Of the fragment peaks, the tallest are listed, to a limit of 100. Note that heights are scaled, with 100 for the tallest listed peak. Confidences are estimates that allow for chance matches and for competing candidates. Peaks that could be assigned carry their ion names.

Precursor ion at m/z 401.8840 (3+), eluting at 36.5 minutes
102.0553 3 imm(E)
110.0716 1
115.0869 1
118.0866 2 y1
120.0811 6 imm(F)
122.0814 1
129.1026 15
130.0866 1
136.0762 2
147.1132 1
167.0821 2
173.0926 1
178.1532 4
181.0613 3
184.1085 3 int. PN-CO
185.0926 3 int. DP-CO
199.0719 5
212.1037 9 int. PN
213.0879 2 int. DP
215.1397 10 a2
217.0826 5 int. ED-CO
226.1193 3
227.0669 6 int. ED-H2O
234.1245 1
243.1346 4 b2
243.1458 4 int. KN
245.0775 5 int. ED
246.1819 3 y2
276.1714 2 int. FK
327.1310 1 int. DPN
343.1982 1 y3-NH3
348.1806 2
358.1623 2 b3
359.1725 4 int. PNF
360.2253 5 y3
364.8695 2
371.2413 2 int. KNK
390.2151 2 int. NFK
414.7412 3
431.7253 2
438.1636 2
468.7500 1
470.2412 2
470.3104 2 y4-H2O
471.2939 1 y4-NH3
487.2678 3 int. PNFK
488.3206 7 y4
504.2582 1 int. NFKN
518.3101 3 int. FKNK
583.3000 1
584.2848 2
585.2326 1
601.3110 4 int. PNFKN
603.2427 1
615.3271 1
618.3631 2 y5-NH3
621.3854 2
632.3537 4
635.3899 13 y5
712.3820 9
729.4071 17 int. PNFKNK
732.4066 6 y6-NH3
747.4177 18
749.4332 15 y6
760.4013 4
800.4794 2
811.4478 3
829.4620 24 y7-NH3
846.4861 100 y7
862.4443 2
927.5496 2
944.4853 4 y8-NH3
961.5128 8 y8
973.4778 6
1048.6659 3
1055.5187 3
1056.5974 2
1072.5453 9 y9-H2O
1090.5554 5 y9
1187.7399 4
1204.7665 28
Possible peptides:
1. IEDPNFKNKV (99%)
Mods: none; Molecular formula: C54H86N14O17; Theoretical neutral mass: 1202.6295 Da; Share of listed intensity explained: 67%; Protein match: Voltage-dependent calcium channel subunit alpha-2/delta-2 (CACNA2D2, Q9NY47); Order not shown by the fragments: none

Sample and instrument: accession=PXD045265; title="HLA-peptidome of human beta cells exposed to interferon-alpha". The origin of the sample is Homo sapiens. Experimental condition: strain: ECN90 beta-cell line; material: pancreatic beta cells; treatment: interferon-alpha; fraction: odd HPLC fractions pool. No protease digestion was performed before the peptides were measured. Acquired on Q Exactive HF.